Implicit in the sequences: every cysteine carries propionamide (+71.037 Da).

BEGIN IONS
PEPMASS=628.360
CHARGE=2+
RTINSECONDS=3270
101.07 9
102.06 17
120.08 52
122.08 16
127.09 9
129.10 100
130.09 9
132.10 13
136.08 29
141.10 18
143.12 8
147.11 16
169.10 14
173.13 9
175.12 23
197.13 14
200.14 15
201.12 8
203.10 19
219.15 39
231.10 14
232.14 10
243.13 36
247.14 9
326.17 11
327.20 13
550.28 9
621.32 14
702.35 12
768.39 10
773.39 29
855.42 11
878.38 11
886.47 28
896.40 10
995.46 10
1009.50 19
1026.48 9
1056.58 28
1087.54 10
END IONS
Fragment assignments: {"y1": 175.12, "y2": 232.14, "y6": 702.35, "y7": 773.39, "y8": 886.47, "y10": 1056.58, "b2": 200.14}
Interpretation: AKGLLAE[Methyl]VNNGR
P(correct): 0.85
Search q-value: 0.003 | Observed mass: 1254.705 Da | Order not shown by the fragments: A1-K2, G3-L4, E7-N10

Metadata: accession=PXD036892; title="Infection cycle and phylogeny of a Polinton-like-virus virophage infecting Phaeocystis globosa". Digest: trypsin. Ions fragmented via HCD.